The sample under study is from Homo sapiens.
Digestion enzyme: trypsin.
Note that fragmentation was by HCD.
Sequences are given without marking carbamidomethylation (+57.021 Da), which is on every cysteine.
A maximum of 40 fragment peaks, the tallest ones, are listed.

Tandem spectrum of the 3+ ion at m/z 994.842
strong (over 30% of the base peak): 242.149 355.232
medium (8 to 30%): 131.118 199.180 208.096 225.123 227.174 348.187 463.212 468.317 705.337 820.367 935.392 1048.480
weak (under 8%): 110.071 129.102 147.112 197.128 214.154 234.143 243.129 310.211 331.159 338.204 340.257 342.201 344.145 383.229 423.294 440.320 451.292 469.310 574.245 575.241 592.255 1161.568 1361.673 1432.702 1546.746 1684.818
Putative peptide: LQIIIEVTEM[Oxidation]LHNASLLIDDIEDNSK
Chance of being right: 0.99
Precursor neutral mass: 2981.504 Da; Order not shown by the fragments: L1-Q2, I5-H12, S15-L16
Peak annotations: 242.149 -> b2, 355.232 -> b3, 225.123 -> b2-NH3, 935.392 -> y8, 199.180 -> int(II-CO), 348.187 -> y3, 227.174 -> int(II), 463.212 -> y4, 468.317 -> b4, 820.367 -> y7, 705.337 -> y6, 1048.480 -> y9, 592.255 -> y5, 234.143 -> y2, 1546.746 -> y14, 214.154 -> a2, 440.320 -> a4, 338.204 -> b3-NH3, 1161.568 -> y10, 129.102 -> y1-H2O, 1361.673 -> y12, 147.112 -> y1, 331.159 -> y3-NH3, 340.257 -> int(III), 1432.702 -> y13, 451.292 -> b4-NH3, 110.071 -> imm(H), 344.145 -> int(IDD), 574.245 -> y5-H2O, 342.201 -> int(IEV)